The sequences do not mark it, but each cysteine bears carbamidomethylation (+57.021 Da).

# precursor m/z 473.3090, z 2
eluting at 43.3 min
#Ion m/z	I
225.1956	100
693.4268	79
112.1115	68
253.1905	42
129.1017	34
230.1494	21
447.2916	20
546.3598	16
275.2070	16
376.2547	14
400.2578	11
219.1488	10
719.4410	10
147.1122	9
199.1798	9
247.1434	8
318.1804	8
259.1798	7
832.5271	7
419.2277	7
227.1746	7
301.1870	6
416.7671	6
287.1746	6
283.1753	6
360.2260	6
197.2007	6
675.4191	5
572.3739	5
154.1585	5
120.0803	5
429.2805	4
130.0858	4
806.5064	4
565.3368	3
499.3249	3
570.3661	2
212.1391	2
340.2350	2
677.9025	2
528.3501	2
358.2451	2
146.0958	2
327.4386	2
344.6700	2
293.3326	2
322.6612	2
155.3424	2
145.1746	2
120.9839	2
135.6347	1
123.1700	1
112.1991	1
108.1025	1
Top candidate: no reliable match
Precursor neutral mass: 944.603 Da

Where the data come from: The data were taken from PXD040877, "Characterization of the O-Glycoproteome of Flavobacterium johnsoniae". Sampled organism(s): Flavobacterium johnsoniae UW101. Recorded for this sample: strain: UW101; extract: SDS-PAGE gel bands, trypsin digest. The protease used was trypsin. What were the spectra measured on? Orbitrap Fusion Lumos.